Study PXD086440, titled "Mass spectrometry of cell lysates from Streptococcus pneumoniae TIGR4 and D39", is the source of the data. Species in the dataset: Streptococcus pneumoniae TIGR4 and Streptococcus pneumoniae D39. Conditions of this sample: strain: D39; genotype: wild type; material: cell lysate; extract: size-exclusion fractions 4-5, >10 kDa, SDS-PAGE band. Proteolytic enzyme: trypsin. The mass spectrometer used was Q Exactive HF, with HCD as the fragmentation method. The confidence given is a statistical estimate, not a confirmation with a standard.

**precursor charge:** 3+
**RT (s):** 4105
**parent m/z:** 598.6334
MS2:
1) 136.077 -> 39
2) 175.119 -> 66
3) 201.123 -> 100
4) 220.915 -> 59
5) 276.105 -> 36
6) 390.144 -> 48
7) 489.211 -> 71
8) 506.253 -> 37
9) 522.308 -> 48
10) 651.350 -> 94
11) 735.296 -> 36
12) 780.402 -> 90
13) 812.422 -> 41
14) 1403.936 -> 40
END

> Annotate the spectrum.
175.119 → y1
522.308 → y4
651.350 → y5
780.402 → y6
276.105 → b2
390.144 → b3
489.211 → b4
136.077 → Imm-Y

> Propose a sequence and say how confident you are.
M[Oxidation]QNVQVANLEEIAYR
Est. probability: 0.99

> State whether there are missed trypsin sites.
No.